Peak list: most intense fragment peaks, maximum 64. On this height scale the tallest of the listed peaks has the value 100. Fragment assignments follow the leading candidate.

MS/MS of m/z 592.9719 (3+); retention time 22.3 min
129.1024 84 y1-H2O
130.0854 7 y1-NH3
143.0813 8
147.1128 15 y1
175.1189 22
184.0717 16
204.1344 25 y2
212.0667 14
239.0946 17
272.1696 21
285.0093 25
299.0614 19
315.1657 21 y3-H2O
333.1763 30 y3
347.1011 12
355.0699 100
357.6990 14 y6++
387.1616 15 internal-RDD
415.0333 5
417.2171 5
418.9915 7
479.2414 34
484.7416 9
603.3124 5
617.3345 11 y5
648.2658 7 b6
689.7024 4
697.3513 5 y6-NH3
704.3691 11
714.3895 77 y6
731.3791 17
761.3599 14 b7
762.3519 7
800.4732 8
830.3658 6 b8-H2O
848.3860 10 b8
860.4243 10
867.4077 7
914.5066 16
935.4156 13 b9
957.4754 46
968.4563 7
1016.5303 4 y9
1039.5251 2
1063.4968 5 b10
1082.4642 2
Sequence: GFRDDGLSSKPQREGK - very high
Mods: none
Chemical formula: C74H121N25O26
Calculated monoisotopic mass: 1775.8915 Da
Precursor mass error: +1.4 ppm
Protein match: MAX gene-associated protein (Mga, A2AWL7)
Protein's organism: Mus musculus
Measured neutral mass: 1775.894 Da

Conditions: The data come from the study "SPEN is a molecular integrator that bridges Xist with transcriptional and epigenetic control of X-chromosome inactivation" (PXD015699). Sample species: Mus musculus. The sample: material: nuclear extract; extract: GFP-trap immunoprecipitate. The protein sample was treated with trypsin for digestion. How were the spectra acquired? On Q Exactive HF-X, using HCD.